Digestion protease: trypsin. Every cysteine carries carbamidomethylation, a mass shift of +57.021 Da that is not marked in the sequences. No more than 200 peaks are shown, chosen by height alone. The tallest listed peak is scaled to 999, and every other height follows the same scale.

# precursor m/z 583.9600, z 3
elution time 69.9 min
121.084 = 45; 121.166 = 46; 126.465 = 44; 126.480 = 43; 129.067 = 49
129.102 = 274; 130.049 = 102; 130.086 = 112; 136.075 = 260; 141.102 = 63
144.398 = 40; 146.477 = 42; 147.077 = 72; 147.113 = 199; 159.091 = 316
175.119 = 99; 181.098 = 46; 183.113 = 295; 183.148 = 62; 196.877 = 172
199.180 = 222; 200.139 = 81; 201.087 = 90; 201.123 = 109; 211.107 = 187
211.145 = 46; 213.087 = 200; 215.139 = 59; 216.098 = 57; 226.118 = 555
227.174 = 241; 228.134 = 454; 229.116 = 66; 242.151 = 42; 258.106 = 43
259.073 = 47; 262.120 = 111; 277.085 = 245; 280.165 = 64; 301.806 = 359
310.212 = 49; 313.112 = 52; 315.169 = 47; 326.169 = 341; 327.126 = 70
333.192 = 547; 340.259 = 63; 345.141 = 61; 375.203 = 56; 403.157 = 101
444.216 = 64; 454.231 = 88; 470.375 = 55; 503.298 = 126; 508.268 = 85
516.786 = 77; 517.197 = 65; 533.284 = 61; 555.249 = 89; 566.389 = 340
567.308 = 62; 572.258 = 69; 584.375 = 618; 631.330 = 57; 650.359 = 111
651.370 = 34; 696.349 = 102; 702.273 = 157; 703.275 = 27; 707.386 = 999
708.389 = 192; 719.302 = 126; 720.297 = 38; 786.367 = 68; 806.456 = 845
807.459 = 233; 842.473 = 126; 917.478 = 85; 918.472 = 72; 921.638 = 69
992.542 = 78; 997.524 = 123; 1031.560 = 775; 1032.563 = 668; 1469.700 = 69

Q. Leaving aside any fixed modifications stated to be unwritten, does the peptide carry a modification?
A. Yes, report oxidation on M7.

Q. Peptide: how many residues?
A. Length: 16 residues.

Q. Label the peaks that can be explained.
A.
- 147.113: y1
- 333.192: y2
- 503.298: y4
- 707.386: y6
- 806.456: y7
- 1031.560: y9
- 228.134: b2
- 315.169: b3
- 719.302: b7
- 129.102: y1-18
- 130.086: y1-17
- 917.478: y8-17
- 211.107: b2-17
- 702.273: b7-17
- 200.139: a2
- 129.067: internal-GA
- 201.087: internal-AE
- 216.098: internal-SGA
- 226.118: internal-PQ
- 258.106: internal-GAE
- 259.073: internal-EM[Oxidation]-18
- 262.120: internal-GFG
- 277.085: internal-EM[Oxidation]
- 345.141: internal-SGAE
- 375.203: internal-GFGL
- 159.091: imm(W)
- 703.275: b7-17 M+1
- 708.389: y6 M+1
- 807.459: y7 M+1
- 1032.563: y9 M+1

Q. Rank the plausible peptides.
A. LNSGAEM[Oxidation]PQVGFGLWK
How sure: 0.99

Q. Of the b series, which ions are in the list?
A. b2, b3 and b7.

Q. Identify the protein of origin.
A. NADP-dependent oxidoreductase domain-containing protein (SMACR_04649, A0A8S8ZGR5), residues 118 to 133.

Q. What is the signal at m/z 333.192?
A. You are looking at y2 at m/z 333.192, which corresponds to the last 2 residues (WK), charge 1+.

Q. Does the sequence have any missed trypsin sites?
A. No, none.